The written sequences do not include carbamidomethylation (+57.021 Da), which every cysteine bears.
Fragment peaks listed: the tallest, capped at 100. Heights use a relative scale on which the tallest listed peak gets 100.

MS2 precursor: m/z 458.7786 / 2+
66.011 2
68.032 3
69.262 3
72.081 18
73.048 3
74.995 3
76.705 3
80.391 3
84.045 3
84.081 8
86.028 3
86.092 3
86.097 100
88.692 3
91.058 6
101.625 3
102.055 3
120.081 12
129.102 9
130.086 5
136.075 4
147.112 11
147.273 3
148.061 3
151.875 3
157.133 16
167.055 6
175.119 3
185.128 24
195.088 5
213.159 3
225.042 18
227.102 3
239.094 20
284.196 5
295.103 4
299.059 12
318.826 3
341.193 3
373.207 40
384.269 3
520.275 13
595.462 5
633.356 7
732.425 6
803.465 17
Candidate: IAVLFPEK
Certainty: confident
Other possibilities: none in contention
Formula: C45H73N9O11; Monoisotopic mass: 915.5430 Da; Error: -0.3 ppm; Matched intensity: 70%; Bond coverage: 6 of 7; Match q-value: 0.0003; Taxon: Flavobacterium johnsoniae; Measured neutral mass: 915.543 Da; Stretches of unproven order: P6-E7
Fragment ions: 147.112 y1+; 373.207 y3+; 520.275 y4+; 633.356 y5+; 732.425 y6+; 803.465 y7+; 185.128 b2+; 284.196 b3+; 129.102 y1-H2O+; 130.086 y1-NH3+; 157.133 a2+; 213.159 int. VL; 227.102 int. PE; 72.081 immonium V; 84.045 immonium E-H2O; 84.081 immonium K-NH3; 86.097 immonium L/I; 102.055 immonium E; 120.081 immonium F

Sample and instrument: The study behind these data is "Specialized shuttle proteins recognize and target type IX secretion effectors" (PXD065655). Taxon: Flavobacterium johnsoniae. The sample: strain: CJ1827 (streptomycin-resistant derivative of ATCC 17061); material: cell lysate; medium: Casitone Yeast Extract (CYE); extract: anti-GFP co-immunoprecipitation after DSSO cross-linking. The digestion used trypsin. The data come from Q Exactive Plus. Fragment m/z values are singly charged equivalents where a charge could be assigned, and as recorded otherwise.